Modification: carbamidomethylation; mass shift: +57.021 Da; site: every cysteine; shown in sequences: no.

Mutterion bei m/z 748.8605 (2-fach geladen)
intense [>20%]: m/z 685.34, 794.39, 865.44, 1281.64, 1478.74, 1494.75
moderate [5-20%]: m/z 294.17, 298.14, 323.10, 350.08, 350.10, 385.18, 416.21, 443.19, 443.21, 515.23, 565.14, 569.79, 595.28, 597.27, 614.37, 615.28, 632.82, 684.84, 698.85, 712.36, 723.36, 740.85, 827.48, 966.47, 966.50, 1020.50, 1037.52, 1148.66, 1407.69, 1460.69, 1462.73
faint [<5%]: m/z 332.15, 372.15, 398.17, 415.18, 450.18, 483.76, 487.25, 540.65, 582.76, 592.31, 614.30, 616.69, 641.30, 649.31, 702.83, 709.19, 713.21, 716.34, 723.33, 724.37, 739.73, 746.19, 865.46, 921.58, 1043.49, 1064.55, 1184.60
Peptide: QSPFATAAQEAGYR (confidence 90%)
Elemental formula: C65H97N19O22 | Theoretical neutral mass: 1495.7056 Da | Share of listed intensity explained: 37% | Bond coverage: 9 of 13 | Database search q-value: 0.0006 | From protein: Probable protein phosphatase 2C 80 (At5g66720, Q9LVQ8) | Taxon: Arabidopsis thaliana
Identified fragments: 595.28 y5 | 723.36 y6 | 794.39 y7 | 865.44 y8 | 966.47 y9 | 1037.52 y10 | 1184.60 y11 | 1281.64 y12 | 684.84 y13++ | 1020.50 y10-NH3 | 632.82 y12-NH3++ | 443.19 b4-NH3 | 614.30 b6-H2O | 615.28 b6-NH3 | 685.34 b7-H2O

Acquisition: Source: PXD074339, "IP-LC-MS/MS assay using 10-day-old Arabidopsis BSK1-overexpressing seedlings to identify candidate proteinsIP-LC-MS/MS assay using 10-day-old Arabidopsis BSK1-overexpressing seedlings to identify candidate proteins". The sample material stems from Arabidopsis thaliana. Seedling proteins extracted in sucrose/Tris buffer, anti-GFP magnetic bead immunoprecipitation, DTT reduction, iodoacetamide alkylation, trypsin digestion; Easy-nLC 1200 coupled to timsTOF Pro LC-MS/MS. Recorded for this sample: material: seedlings; time: 10 days; extract: anti-GFP immunoprecipitation. The digest was prepared with trypsin. The peptide ions were fragmented by CID; the mass spectrometer was timsTOF Pro.